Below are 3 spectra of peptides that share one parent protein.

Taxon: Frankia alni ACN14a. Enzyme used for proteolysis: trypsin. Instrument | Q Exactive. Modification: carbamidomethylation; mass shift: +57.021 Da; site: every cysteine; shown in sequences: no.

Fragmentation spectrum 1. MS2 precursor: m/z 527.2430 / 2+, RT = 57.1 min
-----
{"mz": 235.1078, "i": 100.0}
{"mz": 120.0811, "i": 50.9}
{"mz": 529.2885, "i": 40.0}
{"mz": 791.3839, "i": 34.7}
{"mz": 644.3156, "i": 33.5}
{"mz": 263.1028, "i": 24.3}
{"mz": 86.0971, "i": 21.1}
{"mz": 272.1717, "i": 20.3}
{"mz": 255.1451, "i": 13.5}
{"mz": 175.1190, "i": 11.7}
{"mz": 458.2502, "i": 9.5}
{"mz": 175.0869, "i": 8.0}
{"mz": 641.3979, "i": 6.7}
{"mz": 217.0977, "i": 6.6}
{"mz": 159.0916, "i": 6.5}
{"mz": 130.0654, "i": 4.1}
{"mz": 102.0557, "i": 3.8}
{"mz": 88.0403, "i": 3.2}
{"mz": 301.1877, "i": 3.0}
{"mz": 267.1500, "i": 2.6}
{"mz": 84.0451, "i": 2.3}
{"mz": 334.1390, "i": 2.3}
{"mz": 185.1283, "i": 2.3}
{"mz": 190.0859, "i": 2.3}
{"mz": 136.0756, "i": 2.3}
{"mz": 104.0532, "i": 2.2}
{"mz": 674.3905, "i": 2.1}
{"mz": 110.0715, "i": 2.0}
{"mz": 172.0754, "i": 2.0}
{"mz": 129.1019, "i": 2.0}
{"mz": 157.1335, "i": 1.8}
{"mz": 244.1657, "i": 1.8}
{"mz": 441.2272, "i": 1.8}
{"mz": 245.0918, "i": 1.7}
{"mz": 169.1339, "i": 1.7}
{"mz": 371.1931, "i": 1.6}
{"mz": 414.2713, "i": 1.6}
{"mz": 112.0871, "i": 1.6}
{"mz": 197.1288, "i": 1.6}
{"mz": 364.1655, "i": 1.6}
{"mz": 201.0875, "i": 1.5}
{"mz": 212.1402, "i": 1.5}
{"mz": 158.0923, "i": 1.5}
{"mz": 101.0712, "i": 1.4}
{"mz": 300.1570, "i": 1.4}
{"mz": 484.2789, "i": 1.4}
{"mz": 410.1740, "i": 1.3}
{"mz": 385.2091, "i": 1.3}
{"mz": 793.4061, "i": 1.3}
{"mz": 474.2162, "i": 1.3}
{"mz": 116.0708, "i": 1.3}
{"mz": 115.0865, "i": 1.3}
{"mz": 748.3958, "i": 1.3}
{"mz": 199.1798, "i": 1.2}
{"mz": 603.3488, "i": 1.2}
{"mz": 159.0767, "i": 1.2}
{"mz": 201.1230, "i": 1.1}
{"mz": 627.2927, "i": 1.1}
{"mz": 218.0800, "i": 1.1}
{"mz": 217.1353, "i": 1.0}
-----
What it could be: {"DFFDAWPR": 0.99}
Labelled peaks:
-----
{"mz": 235.1078, "i": 100.0} = a2
{"mz": 120.0811, "i": 50.9} = F immonium
{"mz": 529.2885, "i": 40.0} = y4
{"mz": 791.3839, "i": 34.7} = y6
{"mz": 644.3156, "i": 33.5} = y5
{"mz": 263.1028, "i": 24.3} = b2
{"mz": 86.0971, "i": 21.1} = ?
{"mz": 272.1717, "i": 20.3} = y2
{"mz": 255.1451, "i": 13.5} = y2-NH3
{"mz": 175.1190, "i": 11.7} = y1
{"mz": 458.2502, "i": 9.5} = y3
{"mz": 175.0869, "i": 8.0} = ?
{"mz": 641.3979, "i": 6.7} = ?
{"mz": 217.0977, "i": 6.6} = ?
{"mz": 159.0916, "i": 6.5} = W immonium
{"mz": 130.0654, "i": 4.1} = ?
{"mz": 102.0557, "i": 3.8} = ?
{"mz": 88.0403, "i": 3.2} = a1
{"mz": 301.1877, "i": 3.0} = ?
{"mz": 267.1500, "i": 2.6} = ?
{"mz": 84.0451, "i": 2.3} = ?
{"mz": 334.1390, "i": 2.3} = internal-FDA
{"mz": 185.1283, "i": 2.3} = ?
{"mz": 190.0859, "i": 2.3} = ?
{"mz": 136.0756, "i": 2.3} = ?
{"mz": 104.0532, "i": 2.2} = ?
{"mz": 674.3905, "i": 2.1} = ?
{"mz": 110.0715, "i": 2.0} = ?
{"mz": 172.0754, "i": 2.0} = ?
{"mz": 129.1019, "i": 2.0} = ?
{"mz": 157.1335, "i": 1.8} = ?
{"mz": 244.1657, "i": 1.8} = ?
{"mz": 441.2272, "i": 1.8} = y3-NH3
{"mz": 245.0918, "i": 1.7} = b2-H2O
{"mz": 169.1339, "i": 1.7} = ?
{"mz": 371.1931, "i": 1.6} = ?
{"mz": 414.2713, "i": 1.6} = ?
{"mz": 112.0871, "i": 1.6} = R-NH3 immonium
{"mz": 197.1288, "i": 1.6} = ?
{"mz": 364.1655, "i": 1.6} = ?
{"mz": 201.0875, "i": 1.5} = ?
{"mz": 212.1402, "i": 1.5} = ?
{"mz": 158.0923, "i": 1.5} = y1-NH3
{"mz": 101.0712, "i": 1.4} = ?
{"mz": 300.1570, "i": 1.4} = ?
{"mz": 484.2789, "i": 1.4} = ?
{"mz": 410.1740, "i": 1.3} = b3
{"mz": 385.2091, "i": 1.3} = ?
{"mz": 793.4061, "i": 1.3} = ?
{"mz": 474.2162, "i": 1.3} = ?
{"mz": 116.0708, "i": 1.3} = ?
{"mz": 115.0865, "i": 1.3} = ?
{"mz": 748.3958, "i": 1.3} = ?
{"mz": 199.1798, "i": 1.2} = ?
{"mz": 603.3488, "i": 1.2} = ?
{"mz": 159.0767, "i": 1.2} = ?
{"mz": 201.1230, "i": 1.1} = ?
{"mz": 627.2927, "i": 1.1} = y5-NH3
{"mz": 218.0800, "i": 1.1} = ?
{"mz": 217.1353, "i": 1.0} = ?
-----

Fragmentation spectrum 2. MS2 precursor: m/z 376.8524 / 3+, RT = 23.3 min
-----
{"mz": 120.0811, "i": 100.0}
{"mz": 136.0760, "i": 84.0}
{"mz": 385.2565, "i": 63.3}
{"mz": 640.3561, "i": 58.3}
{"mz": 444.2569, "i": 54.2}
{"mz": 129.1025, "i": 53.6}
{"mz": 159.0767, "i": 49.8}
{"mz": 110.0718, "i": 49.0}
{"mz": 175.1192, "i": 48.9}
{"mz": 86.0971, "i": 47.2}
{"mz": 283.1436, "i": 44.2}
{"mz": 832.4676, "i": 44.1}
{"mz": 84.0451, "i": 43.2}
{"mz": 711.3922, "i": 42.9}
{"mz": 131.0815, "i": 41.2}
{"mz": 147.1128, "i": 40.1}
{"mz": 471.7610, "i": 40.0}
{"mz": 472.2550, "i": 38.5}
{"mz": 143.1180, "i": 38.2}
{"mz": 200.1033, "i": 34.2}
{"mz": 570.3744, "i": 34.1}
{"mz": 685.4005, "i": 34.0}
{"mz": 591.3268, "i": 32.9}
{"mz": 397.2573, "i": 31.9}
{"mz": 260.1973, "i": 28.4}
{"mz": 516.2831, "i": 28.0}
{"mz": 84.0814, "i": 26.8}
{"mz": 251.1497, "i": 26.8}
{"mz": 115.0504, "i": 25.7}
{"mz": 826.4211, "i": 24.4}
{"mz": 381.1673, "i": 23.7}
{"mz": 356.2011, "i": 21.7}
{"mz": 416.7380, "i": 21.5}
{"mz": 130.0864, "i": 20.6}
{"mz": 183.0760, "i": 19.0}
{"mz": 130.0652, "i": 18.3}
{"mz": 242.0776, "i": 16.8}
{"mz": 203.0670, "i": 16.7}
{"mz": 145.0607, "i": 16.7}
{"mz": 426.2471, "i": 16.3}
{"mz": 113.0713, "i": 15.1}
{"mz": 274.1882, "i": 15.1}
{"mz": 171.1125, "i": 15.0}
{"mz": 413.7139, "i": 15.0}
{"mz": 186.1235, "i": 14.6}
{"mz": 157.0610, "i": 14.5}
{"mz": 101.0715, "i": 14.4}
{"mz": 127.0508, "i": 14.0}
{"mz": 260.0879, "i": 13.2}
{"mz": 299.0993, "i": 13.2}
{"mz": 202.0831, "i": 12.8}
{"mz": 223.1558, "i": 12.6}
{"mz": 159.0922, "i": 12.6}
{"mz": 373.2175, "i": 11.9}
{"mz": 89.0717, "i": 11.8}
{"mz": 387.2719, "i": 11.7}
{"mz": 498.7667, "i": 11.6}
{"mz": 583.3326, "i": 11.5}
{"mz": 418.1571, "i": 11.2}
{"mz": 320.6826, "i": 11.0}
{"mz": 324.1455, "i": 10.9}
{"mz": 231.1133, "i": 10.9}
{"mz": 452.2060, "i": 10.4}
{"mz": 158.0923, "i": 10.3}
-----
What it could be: {"TGGSDAGWHLK": 0.99}
Labelled peaks:
-----
{"mz": 120.0811, "i": 100.0} = ?
{"mz": 136.0760, "i": 84.0} = ?
{"mz": 385.2565, "i": 63.3} = ?
{"mz": 640.3561, "i": 58.3} = y5
{"mz": 444.2569, "i": 54.2} = ?
{"mz": 129.1025, "i": 53.6} = y1-H2O
{"mz": 159.0767, "i": 49.8} = b2
{"mz": 110.0718, "i": 49.0} = H immonium
{"mz": 175.1192, "i": 48.9} = ?
{"mz": 86.0971, "i": 47.2} = L/I immonium
{"mz": 283.1436, "i": 44.2} = ?
{"mz": 832.4676, "i": 44.1} = ?
{"mz": 84.0451, "i": 43.2} = ?
{"mz": 711.3922, "i": 42.9} = y6
{"mz": 131.0815, "i": 41.2} = a2
{"mz": 147.1128, "i": 40.1} = y1
{"mz": 471.7610, "i": 40.0} = ?
{"mz": 472.2550, "i": 38.5} = ?
{"mz": 143.1180, "i": 38.2} = ?
{"mz": 200.1033, "i": 34.2} = ?
{"mz": 570.3744, "i": 34.1} = ?
{"mz": 685.4005, "i": 34.0} = ?
{"mz": 591.3268, "i": 32.9} = ?
{"mz": 397.2573, "i": 31.9} = y3
{"mz": 260.1973, "i": 28.4} = y2
{"mz": 516.2831, "i": 28.0} = ?
{"mz": 84.0814, "i": 26.8} = K-NH3 immonium
{"mz": 251.1497, "i": 26.8} = ?
{"mz": 115.0504, "i": 25.7} = ?
{"mz": 826.4211, "i": 24.4} = y7
{"mz": 381.1673, "i": 23.7} = internal-GWH
{"mz": 356.2011, "i": 21.7} = y6++
{"mz": 416.7380, "i": 21.5} = ?
{"mz": 130.0864, "i": 20.6} = y1-NH3
{"mz": 183.0760, "i": 19.0} = ?
{"mz": 130.0652, "i": 18.3} = ?
{"mz": 242.0776, "i": 16.8} = internal-GSD-H2O
{"mz": 203.0670, "i": 16.7} = ?
{"mz": 145.0607, "i": 16.7} = ?
{"mz": 426.2471, "i": 16.3} = ?
{"mz": 113.0713, "i": 15.1} = ?
{"mz": 274.1882, "i": 15.1} = ?
{"mz": 171.1125, "i": 15.0} = ?
{"mz": 413.7139, "i": 15.0} = y7++
{"mz": 186.1235, "i": 14.6} = ?
{"mz": 157.0610, "i": 14.5} = ?
{"mz": 101.0715, "i": 14.4} = ?
{"mz": 127.0508, "i": 14.0} = ?
{"mz": 260.0879, "i": 13.2} = internal-GSD
{"mz": 299.0993, "i": 13.2} = ?
{"mz": 202.0831, "i": 12.8} = internal-GGS
{"mz": 223.1558, "i": 12.6} = ?
{"mz": 159.0922, "i": 12.6} = W immonium
{"mz": 373.2175, "i": 11.9} = ?
{"mz": 89.0717, "i": 11.8} = ?
{"mz": 387.2719, "i": 11.7} = ?
{"mz": 498.7667, "i": 11.6} = ?
{"mz": 583.3326, "i": 11.5} = y4
{"mz": 418.1571, "i": 11.2} = b5
{"mz": 320.6826, "i": 11.0} = y5++
{"mz": 324.1455, "i": 10.9} = ?
{"mz": 231.1133, "i": 10.9} = ?
{"mz": 452.2060, "i": 10.4} = internal-AGWH
{"mz": 158.0923, "i": 10.3} = ?
-----
Another precursor seems to contribute: VAQFDGKPLR [z=3] - b2 171.1125, y1 175.1192, y3 385.2565, y5 570.3744, y6 685.4005, y7 832.4676

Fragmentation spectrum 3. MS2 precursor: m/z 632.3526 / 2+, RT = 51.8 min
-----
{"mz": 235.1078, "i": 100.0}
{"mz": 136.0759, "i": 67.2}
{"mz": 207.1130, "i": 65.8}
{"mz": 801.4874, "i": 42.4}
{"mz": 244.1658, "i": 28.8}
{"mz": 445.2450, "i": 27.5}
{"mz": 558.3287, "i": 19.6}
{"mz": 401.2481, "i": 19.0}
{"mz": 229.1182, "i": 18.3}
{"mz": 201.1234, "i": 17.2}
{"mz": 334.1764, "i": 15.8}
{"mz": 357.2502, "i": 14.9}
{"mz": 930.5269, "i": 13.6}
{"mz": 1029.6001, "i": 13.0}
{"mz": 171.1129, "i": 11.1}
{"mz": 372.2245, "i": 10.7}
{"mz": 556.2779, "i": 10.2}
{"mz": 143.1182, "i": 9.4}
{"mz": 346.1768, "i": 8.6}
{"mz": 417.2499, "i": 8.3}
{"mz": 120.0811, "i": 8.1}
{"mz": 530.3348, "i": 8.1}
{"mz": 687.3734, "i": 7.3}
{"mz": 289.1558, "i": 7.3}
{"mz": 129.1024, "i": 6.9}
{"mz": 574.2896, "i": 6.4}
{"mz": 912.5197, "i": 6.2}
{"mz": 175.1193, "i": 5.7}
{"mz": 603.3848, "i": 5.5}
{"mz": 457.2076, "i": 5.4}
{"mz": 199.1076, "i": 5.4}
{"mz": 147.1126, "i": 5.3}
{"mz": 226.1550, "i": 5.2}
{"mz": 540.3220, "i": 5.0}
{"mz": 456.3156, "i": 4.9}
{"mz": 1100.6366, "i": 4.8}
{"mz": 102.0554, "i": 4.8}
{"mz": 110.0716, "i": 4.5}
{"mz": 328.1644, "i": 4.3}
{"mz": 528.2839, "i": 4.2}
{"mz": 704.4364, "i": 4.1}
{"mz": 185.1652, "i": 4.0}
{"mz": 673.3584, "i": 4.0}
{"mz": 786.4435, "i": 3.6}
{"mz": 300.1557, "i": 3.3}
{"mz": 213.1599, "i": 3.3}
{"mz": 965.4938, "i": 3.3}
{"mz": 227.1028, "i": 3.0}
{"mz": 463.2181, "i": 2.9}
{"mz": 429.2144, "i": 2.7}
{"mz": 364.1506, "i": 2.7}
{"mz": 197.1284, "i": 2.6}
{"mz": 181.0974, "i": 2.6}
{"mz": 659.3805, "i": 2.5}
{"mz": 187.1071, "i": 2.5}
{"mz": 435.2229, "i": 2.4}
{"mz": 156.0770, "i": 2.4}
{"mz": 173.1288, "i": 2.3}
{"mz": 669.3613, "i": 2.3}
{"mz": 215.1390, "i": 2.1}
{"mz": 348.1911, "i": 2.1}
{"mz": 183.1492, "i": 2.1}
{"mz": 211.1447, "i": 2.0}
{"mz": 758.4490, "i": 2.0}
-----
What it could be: {"YAVEPTFVLPK": 0.99}
Labelled peaks:
-----
{"mz": 235.1078, "i": 100.0} = b2
{"mz": 136.0759, "i": 67.2} = Y immonium
{"mz": 207.1130, "i": 65.8} = a2
{"mz": 801.4874, "i": 42.4} = y7
{"mz": 244.1658, "i": 28.8} = y2
{"mz": 445.2450, "i": 27.5} = internal-PTFV
{"mz": 558.3287, "i": 19.6} = internal-PTFVL
{"mz": 401.2481, "i": 19.0} = y7++
{"mz": 229.1182, "i": 18.3} = internal-VE
{"mz": 201.1234, "i": 17.2} = internal-VE-CO
{"mz": 334.1764, "i": 15.8} = b3
{"mz": 357.2502, "i": 14.9} = y3
{"mz": 930.5269, "i": 13.6} = y8
{"mz": 1029.6001, "i": 13.0} = y9
{"mz": 171.1129, "i": 11.1} = internal-AV
{"mz": 372.2245, "i": 10.7} = ?
{"mz": 556.2779, "i": 10.2} = ?
{"mz": 143.1182, "i": 9.4} = internal-AV-CO
{"mz": 346.1768, "i": 8.6} = internal-PTF
{"mz": 417.2499, "i": 8.3} = ?
{"mz": 120.0811, "i": 8.1} = F immonium
{"mz": 530.3348, "i": 8.1} = ?
{"mz": 687.3734, "i": 7.3} = ?
{"mz": 289.1558, "i": 7.3} = ?
{"mz": 129.1024, "i": 6.9} = y1-H2O
{"mz": 574.2896, "i": 6.4} = ?
{"mz": 912.5197, "i": 6.2} = y8-H2O
{"mz": 175.1193, "i": 5.7} = ?
{"mz": 603.3848, "i": 5.5} = y5
{"mz": 457.2076, "i": 5.4} = ?
{"mz": 199.1076, "i": 5.4} = internal-PT
{"mz": 147.1126, "i": 5.3} = y1
{"mz": 226.1550, "i": 5.2} = y2-H2O
{"mz": 540.3220, "i": 5.0} = ?
{"mz": 456.3156, "i": 4.9} = y4
{"mz": 1100.6366, "i": 4.8} = y10
{"mz": 102.0554, "i": 4.8} = E immonium
{"mz": 110.0716, "i": 4.5} = ?
{"mz": 328.1644, "i": 4.3} = internal-PTF-H2O
{"mz": 528.2839, "i": 4.2} = ?
{"mz": 704.4364, "i": 4.1} = y6
{"mz": 185.1652, "i": 4.0} = internal-VL-CO
{"mz": 673.3584, "i": 4.0} = ?
{"mz": 786.4435, "i": 3.6} = ?
{"mz": 300.1557, "i": 3.3} = internal-AVE
{"mz": 213.1599, "i": 3.3} = internal-VL
{"mz": 965.4938, "i": 3.3} = ?
{"mz": 227.1028, "i": 3.0} = internal-EP
{"mz": 463.2181, "i": 2.9} = b4
{"mz": 429.2144, "i": 2.7} = ?
{"mz": 364.1506, "i": 2.7} = ?
{"mz": 197.1284, "i": 2.6} = ?
{"mz": 181.0974, "i": 2.6} = internal-PT-H2O
{"mz": 659.3805, "i": 2.5} = ?
{"mz": 187.1071, "i": 2.5} = ?
{"mz": 435.2229, "i": 2.4} = a4
{"mz": 156.0770, "i": 2.4} = ?
{"mz": 173.1288, "i": 2.3} = ?
{"mz": 669.3613, "i": 2.3} = ?
{"mz": 215.1390, "i": 2.1} = ?
{"mz": 348.1911, "i": 2.1} = internal-TFV
{"mz": 183.1492, "i": 2.1} = internal-LP-CO
{"mz": 211.1447, "i": 2.0} = internal-LP
{"mz": 758.4490, "i": 2.0} = ?
-----

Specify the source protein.
CHAD domain-containing protein (FRAAL0601, Q0RT28).

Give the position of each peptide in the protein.
YAVEPTFVLPK (12-22), TGGSDAGWHLK (63-73), DFFDAWPR (504-511).

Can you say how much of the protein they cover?
6%, that is 30 of 522 residues.